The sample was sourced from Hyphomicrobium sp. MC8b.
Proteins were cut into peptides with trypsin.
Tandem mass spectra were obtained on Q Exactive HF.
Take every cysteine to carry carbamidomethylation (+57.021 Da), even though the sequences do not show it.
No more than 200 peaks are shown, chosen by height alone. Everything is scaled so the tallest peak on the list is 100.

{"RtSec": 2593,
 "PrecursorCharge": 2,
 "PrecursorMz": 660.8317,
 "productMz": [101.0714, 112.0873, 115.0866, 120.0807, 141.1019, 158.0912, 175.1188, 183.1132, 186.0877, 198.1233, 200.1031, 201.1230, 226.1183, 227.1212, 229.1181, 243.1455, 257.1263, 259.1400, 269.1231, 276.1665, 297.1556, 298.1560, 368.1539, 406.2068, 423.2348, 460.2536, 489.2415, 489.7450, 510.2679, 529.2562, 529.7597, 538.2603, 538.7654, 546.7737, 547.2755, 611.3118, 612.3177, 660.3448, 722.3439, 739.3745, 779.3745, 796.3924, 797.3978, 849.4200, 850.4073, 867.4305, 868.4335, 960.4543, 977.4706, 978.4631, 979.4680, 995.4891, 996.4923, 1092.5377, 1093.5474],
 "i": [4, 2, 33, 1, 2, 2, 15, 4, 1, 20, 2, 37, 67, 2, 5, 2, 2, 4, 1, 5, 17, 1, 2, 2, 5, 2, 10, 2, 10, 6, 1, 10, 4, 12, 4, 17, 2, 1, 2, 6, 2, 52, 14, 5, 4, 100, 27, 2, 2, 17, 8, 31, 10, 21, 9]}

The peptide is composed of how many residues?
12 amino acid residues.

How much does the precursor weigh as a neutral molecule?
The neutral mass is 1319.649 Da, from (m/z − 1.00728) × 2.

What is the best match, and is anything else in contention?
DLPQAGQTSFTR (99%)

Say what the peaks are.
101.07 = imm Q | 112.09 = imm R-17 | 120.08 = imm F | 158.09 = y1-17 | 175.12 = y1 | 186.09 = int(GQ) | 198.12 = int(PQ-28) | 200.10 = int(QA) | 201.12 = a2 | 226.12 = int(PQ) | 227.12 = int(PQ) isotope | 229.12 = b2 | 257.13 = int(QAG) | 259.14 = y2-17 | 276.17 = y2 | 297.16 = int(PQA) | 298.16 = int(PQA) isotope | 406.21 = y3-17 | 423.23 = y3 | 489.24 = y9-18^2 | 489.75 = y9-18^2 isotope | 510.27 = y4 | 538.26 = y10-17^2 | 538.77 = y10-17^2 isotope | 546.77 = y10^2 | 547.28 = y10^2 isotope | 611.31 = y5 | 612.32 = y5 isotope | 722.34 = y6-17 | 739.37 = y6 | 779.37 = y7-17 | 796.39 = y7 | 797.40 = y7 isotope | 849.42 = y8-18 | 850.41 = y8-17 | 867.43 = y8 | 868.43 = y8 isotope | 977.47 = y9-18 | 978.46 = y9-17 | 979.47 = y9-17 isotope | 995.49 = y9 | 996.49 = y9 isotope | 1092.54 = y10 | 1093.55 = y10 isotope

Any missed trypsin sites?
None.

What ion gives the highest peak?
What appears at m/z 867.4305 is y8, namely the last 8 residues (AGQTSFTR), charge 1+.